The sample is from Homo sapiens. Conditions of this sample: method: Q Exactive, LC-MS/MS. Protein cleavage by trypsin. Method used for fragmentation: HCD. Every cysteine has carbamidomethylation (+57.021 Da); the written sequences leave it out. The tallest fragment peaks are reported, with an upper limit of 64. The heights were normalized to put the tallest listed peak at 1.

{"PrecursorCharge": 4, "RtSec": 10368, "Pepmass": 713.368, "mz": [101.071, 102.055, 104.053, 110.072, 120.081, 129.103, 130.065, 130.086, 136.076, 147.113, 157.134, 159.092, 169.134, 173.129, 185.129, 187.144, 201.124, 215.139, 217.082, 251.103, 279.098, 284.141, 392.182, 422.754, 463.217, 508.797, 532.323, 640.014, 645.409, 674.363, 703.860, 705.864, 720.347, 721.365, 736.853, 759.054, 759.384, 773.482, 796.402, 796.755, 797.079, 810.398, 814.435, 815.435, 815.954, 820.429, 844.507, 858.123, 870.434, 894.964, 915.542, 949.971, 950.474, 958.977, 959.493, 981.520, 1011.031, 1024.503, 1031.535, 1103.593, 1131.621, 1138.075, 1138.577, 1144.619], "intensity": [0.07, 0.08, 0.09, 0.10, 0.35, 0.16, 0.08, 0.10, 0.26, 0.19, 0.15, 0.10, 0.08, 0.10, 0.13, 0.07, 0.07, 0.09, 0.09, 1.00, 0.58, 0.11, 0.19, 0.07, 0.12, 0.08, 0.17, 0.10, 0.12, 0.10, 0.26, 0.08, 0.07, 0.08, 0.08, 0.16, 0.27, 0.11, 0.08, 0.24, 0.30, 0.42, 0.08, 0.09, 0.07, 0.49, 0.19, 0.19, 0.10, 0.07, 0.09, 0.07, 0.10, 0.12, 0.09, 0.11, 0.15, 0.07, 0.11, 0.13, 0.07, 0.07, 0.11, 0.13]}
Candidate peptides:
#1 DYIALNEDLRSWTAADTAAQITQRK 90%
Formula: C123H196N36O42
Calculated mass: 2849.4308 Da
Intensity explained: 58%
Bonds covered: 11 of 24
Fragment assignments: 101.071 imm. Q | 102.055 imm. E | 129.103 y1-H2O | 130.086 y1-NH3 | 136.076 imm. Y | 147.113 y1 | 157.134 int(IA-CO) | 159.092 imm. W | 185.129 int(IA) | 187.144 int(IT-CO) | 215.139 int(IT) | 217.082 int(DT) | 251.103 a2 | 279.098 b2 | 392.182 b3 | 422.754 y7++ | 463.217 b4 | 508.797 y9++ | 532.323 y4 | 645.409 y5 | 759.054 y20+++ | 759.384 y20+++ isotope | 796.755 y21+++ | 820.429 y22+++ | 844.507 y7 | 858.123 y23+++ | 915.542 y8 | 1131.621 y10 | 1138.075 y20++ | 1138.577 y20++ isotope